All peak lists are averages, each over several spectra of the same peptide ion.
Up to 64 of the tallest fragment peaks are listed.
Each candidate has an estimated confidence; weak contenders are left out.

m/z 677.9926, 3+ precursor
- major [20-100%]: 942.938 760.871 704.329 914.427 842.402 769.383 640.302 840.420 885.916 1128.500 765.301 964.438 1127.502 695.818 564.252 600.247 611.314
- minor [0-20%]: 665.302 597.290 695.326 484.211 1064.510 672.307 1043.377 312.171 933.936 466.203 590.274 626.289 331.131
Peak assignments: 312.171 y2 +HR, 611.314 y5 +GLE, 769.383 y7 +GT, 840.420 y8 +A, 1064.510 y10 +SH, 640.302 y12++ +NT, 704.329 y13++ +Q, 760.871 y14++ +L, 842.402 y15++ +Y, 885.916 y16++ +S, 914.427 y17++ +G, 942.938 y18++ +G, 695.818 y13-NH3++, 933.936 y18-H2O++, 331.131 b4-H2O, 672.307 precursor-NH3+++
Sequence: FGGSYLQNTSHAGTGLEHR (very high)
Chemical formula: C87H130N28O29
Intensity explained: 68%
Bonds covered: 12 of 18

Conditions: In terms of species, the sample is from Zea mays. The data were collected using CID fragmentation.